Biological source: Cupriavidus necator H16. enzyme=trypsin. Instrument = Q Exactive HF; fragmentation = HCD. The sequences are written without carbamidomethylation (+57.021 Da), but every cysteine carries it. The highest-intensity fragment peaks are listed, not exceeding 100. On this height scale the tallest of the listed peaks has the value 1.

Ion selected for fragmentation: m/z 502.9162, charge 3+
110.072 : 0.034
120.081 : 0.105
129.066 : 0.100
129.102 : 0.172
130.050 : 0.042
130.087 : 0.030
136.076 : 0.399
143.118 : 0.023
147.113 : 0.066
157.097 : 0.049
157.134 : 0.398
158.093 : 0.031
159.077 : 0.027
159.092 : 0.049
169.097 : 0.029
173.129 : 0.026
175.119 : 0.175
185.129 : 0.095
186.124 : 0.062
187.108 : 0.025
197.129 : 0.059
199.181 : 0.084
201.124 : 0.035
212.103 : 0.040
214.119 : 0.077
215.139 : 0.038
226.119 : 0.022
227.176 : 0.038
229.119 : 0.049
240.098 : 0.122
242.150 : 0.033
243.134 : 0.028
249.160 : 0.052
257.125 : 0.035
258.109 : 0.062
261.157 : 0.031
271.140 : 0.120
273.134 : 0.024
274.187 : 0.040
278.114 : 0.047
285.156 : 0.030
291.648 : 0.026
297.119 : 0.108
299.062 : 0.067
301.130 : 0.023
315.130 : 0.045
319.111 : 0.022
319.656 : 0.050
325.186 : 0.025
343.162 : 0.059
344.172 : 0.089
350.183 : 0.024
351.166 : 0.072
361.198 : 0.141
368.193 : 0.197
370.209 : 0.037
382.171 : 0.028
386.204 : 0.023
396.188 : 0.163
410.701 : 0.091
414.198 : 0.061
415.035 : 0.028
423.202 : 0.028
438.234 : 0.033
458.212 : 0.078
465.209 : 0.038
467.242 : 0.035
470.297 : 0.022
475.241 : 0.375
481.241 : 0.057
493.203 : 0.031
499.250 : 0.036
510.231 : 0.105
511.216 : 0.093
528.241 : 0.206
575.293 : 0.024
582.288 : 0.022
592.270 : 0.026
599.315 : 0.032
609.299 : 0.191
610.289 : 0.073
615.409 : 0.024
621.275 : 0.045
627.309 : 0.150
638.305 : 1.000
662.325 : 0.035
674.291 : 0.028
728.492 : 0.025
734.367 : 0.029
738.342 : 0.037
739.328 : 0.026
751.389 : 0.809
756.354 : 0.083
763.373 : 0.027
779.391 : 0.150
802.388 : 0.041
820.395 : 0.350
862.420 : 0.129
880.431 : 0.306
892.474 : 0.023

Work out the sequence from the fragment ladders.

The precursor at m/z 502.9162 with charge 3+ has a neutral mass of 1505.727 Da.

Series: y; read from: C-terminus; start: water plus a proton (19.018):
y1 175.119: +156.101 = R
y2 361.198: +186.079 = W
y3 475.241: +114.043 = N
y4 638.305: +163.064 = Y
y5 751.389: +113.084 = L/I
y6 880.431: +129.042 = E
From: last y ion; to: whole peptide (MH+); difference: 626.30 = residues left unassigned

b series | from N-terminus | start H+ (1.007):
b2 258.109: +257.102 = perhaps A + W, or C(+57.02) + P, or E + Q (order unknown)
b3 315.130: +57.021 = G
b4 414.198: +99.068 = V
b5 528.241: +114.043 = N
b6 627.309: +99.068 = V
b7 756.354: +129.045 = E

Result: (257.102 Da)GVNVELYNWR, incomplete where a mass is shown. Any L could be I.

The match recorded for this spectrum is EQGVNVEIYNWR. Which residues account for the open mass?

The gap of 257.102 is EQ, calculated 257.101.
The whole peptide comes to 1505.726 Da, against 1505.727 measured.

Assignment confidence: 99%
Identified fragments:
175.119: y1
361.198: y2
475.241: y3
638.305: y4
319.656: y4^2
751.389: y5
880.431: y6
258.109: b2
315.130: b3
414.198: b4
528.241: b5
627.309: b6
756.354: b7
158.093: y1-NH3
344.172: y2-NH3
458.212: y3-NH3
621.275: y4-NH3
734.367: y5-NH3
862.420: y6-H2O
240.098: b2-H2O
297.119: b3-H2O
396.188: b4-H2O
510.231: b5-H2O
511.216: b5-NH3
609.299: b6-H2O
610.289: b6-NH3
738.342: b7-H2O
739.328: b7-NH3
386.204: a4
599.315: a6
129.102: int GV-CO
157.097: int GV
186.124: int VN-CO
201.124: int VE-CO
214.119: int VN
215.139: int EI-CO
229.119: int VE
243.134: int EI
271.140: int GVN
273.134: int NW-CO
278.114: int YN
285.156: int QGV
301.130: int NW
343.162: int NVE
370.209: int GVNV
136.076: Y immonium
159.092: W immonium